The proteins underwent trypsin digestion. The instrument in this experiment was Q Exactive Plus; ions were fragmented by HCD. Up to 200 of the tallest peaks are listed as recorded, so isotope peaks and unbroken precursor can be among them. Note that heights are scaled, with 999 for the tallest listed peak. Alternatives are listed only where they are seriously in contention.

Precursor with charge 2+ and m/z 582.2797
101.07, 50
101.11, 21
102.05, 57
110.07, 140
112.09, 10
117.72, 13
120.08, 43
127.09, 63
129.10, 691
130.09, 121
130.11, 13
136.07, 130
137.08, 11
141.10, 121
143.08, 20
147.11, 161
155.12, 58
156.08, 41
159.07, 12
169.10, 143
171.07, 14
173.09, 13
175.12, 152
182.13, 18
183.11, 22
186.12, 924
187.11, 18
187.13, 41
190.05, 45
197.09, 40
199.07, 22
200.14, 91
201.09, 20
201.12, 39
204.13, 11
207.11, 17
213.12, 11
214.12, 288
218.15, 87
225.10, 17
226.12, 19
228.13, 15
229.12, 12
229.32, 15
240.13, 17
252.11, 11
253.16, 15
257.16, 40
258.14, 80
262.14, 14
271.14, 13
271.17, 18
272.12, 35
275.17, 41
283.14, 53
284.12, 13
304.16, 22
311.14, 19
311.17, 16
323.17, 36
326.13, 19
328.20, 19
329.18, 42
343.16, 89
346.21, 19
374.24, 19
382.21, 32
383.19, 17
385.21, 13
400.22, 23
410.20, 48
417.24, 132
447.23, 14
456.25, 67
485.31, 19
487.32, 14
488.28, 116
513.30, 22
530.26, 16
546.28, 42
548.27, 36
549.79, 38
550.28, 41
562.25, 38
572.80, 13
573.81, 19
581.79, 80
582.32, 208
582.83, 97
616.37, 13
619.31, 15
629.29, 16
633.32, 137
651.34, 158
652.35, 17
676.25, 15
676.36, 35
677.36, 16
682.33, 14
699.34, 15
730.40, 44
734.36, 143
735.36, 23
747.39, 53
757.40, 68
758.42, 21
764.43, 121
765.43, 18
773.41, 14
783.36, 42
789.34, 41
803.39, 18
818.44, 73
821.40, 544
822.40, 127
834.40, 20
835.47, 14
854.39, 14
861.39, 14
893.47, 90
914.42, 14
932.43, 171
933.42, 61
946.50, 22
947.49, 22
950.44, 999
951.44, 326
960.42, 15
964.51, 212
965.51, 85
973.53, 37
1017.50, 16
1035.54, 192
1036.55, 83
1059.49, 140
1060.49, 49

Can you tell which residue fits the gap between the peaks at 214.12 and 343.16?
A gap of 129.04 fits glutamate (E), residue mass 129.04.

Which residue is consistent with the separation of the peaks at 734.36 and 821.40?
The observed gap, 87.04, agrees with the residue mass of serine (S), 87.03.

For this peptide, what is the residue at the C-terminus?
That is arginine (R).

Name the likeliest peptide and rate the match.
NVESTSEIER
Confidence: 0.99

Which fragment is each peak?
[(102.05, "imm. E"), (112.09, "imm. R-NH3"), (175.12, "y1"), (186.12, "a2"), (187.13, "a2 iso1"), (197.09, "b2-NH3"), (201.12, "int. VE-CO"), (214.12, "b2"), (229.12, "int. VE"), (304.16, "y2"), (326.13, "b3-NH3"), (343.16, "b3"), (400.22, "y3-NH3"), (417.24, "y3"), (546.28, "y4"), (633.32, "y5"), (734.36, "y6"), (735.36, "y6 iso1"), (803.39, "y7-H2O"), (821.40, "y7"), (822.40, "y7 iso1"), (932.43, "y8-H2O"), (933.42, "y8-H2O iso1"), (950.44, "y8"), (951.44, "y8 iso1")]